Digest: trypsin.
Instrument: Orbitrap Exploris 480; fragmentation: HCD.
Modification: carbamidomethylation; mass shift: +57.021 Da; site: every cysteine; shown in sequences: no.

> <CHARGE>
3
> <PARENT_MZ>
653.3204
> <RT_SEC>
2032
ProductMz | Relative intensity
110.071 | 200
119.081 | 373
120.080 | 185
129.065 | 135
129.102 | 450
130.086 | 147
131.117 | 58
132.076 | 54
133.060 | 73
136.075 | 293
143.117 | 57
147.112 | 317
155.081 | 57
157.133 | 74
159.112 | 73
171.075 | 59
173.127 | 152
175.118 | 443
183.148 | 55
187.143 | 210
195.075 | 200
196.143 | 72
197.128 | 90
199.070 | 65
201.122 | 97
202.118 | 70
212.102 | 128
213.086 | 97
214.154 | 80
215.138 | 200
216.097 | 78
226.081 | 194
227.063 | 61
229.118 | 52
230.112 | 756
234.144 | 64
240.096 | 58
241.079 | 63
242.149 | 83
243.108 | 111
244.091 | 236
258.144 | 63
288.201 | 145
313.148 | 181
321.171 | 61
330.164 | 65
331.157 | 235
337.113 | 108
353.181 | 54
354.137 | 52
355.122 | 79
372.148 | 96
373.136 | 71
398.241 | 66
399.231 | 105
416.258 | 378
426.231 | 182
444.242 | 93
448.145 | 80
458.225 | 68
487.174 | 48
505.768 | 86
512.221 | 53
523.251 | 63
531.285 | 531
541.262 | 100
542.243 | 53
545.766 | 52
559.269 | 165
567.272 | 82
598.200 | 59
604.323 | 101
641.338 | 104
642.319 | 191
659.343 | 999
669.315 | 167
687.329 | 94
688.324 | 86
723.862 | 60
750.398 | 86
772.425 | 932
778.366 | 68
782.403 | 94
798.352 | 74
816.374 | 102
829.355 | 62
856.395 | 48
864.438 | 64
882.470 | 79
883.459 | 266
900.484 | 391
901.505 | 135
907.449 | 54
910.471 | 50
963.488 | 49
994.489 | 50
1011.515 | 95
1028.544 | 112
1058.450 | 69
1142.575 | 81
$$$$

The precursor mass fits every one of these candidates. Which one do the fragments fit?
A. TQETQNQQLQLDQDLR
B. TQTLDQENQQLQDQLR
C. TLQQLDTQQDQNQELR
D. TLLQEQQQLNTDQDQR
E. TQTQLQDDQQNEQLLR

TQTLDQENQQLQDQLR, choice B. Counting the matched b and y ions gives 5 for A, 15 for B, 4 for C, 4 for D and 7 for E.

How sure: 0.99
Fragment matches:
175.12: y1
187.14: internal-TL-28
197.13: internal-TL-18
201.12: internal-LD-28
202.12: a2
212.10: b2-18
213.09: b2-17
214.15: internal-QL-28
215.14: internal-TL
216.10: internal-DQ-28
229.12: internal-LD
230.11: b2
242.15: internal-QL
243.11: internal-NQ
244.09: internal-DQ
288.20: y2
313.15: b3-18
321.17: y5-18^2
330.16: internal-TLD
331.16: b3
354.14: internal-QEN-18
355.12: internal-DQE-18
372.15: internal-QEN
373.14: internal-DQE
399.23: y3-17
416.26: y3
426.23: b4-18
444.24: b4
458.23: internal-QTLD
487.17: internal-DQEN
505.77: y8-18^2
531.29: y4
541.26: b5-18
542.24: b5-17
559.27: b5
641.34: y5-18
642.32: y5-17
659.34: y5
669.32: b6-18
687.33: b6
772.43: y6
798.35: b7-18
816.37: b7
882.47: y7-18
883.46: y7-17
900.48: y7
1011.52: y8-17
1028.54: y8
1142.58: y9